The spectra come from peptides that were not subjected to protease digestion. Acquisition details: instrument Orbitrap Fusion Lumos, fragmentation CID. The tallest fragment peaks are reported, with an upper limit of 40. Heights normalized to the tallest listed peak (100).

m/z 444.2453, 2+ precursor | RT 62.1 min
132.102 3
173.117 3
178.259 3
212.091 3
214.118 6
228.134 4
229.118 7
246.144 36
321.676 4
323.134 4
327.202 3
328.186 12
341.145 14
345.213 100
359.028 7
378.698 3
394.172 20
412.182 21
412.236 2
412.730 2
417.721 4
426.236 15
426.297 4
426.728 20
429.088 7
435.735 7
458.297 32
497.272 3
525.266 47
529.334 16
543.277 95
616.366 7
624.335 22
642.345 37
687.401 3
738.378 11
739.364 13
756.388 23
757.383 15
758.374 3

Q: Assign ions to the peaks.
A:
| m/z | ion |
|---|---|
| 132.102 | y1+ +L |
| 246.144 | y2+ +N |
| 345.213 | y3+ +V |
| 458.297 | y4+ +I |
| 529.334 | y5+ +A |
| 616.366 | y6+ +S |
| 687.401 | y7+ +A |
| 543.277 | b6+ |
| 642.345 | b7+ +V |
| 756.388 | b8+ +N |
| 228.134 | y2-H2O+ |
| 229.118 | y2-NH3+ |
| 327.202 | y3-H2O+ |
| 328.186 | y3-NH3+ |
| 341.145 | b4-H2O+ |
| 412.182 | b5-H2O+ |
| 525.266 | b6-H2O+ |
| 624.335 | b7-H2O+ |
| 738.378 | b8-H2O+ |
| 739.364 | b8-NH3+ |
| 435.735 | precursor-NH3++ |
| 214.118 | int(VN) |

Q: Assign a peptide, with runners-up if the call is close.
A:
#1 EAASAIVNL (99%)